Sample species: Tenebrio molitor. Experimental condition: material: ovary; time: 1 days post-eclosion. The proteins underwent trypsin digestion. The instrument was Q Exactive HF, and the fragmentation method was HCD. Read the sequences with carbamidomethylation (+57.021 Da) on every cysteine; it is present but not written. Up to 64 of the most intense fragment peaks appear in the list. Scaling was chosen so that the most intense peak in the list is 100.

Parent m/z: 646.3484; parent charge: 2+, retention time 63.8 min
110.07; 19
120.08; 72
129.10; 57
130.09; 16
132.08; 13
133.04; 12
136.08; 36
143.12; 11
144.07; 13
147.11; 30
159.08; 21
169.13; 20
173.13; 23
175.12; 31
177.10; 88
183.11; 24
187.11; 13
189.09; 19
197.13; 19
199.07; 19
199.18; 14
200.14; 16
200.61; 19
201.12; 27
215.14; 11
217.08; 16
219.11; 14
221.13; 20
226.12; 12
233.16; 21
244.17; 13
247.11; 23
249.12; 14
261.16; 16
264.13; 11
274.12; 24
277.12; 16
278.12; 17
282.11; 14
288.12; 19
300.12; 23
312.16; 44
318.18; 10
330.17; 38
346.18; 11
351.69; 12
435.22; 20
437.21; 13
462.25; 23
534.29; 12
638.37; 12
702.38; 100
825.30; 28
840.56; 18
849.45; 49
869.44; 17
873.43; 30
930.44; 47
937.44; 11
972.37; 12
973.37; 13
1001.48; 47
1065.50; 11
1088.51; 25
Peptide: LSEIFPATTGGAK
Estimated confidence: confident, 99%
Chemical formula: C58H94N14O19
Calculated mass: 1290.6820 Da
Mass error: +0.2 ppm
Share of listed intensity explained: 34%
Cleavages seen: 6 of 12
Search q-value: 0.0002
Source protein: Cytosolic Fe-S cluster assembly factor NUBP1 homolog (GEV33_013406, A0A8J6H7Y5)
Taxon: Tenebrio molitor
Precursor neutral mass: 1290.682 Da
Annotation:
110.07; 19 ?
120.08; 72 immonium F
129.10; 57 y1-H2O
130.09; 16 y1-NH3
132.08; 13 ?
133.04; 12 ?
136.08; 36 ?
143.12; 11 ?
144.07; 13 ?
147.11; 30 y1
159.08; 21 ?
169.13; 20 ?
173.13; 23 a2
175.12; 31 ?
177.10; 88 ?
183.11; 24 b2-H2O
187.11; 13 ?
189.09; 19 ?
197.13; 19 ?
199.07; 19 ?
199.18; 14 ?
200.14; 16 y2-H2O
200.61; 19 ?
201.12; 27 b2
215.14; 11 ?
217.08; 16 ?
219.11; 14 ?
221.13; 20 ?
226.12; 12 ?
233.16; 21 ?
244.17; 13 ?
247.11; 23 ?
249.12; 14 ?
261.16; 16 ?
264.13; 11 ?
274.12; 24 ?
277.12; 16 ?
278.12; 17 ?
282.11; 14 ?
288.12; 19 ?
300.12; 23 ?
312.16; 44 b3-H2O
318.18; 10 ?
330.17; 38 b3
346.18; 11 ?
351.69; 12 y8^2
435.22; 20 ?
437.21; 13 ?
462.25; 23 ?
534.29; 12 y6
638.37; 12 ?
702.38; 100 y8
825.30; 28 ?
840.56; 18 ?
849.45; 49 y9
869.44; 17 ?
873.43; 30 ?
930.44; 47 ?
937.44; 11 ?
972.37; 12 ?
973.37; 13 ?
1001.48; 47 ?
1065.50; 11 ?
1088.51; 25 ?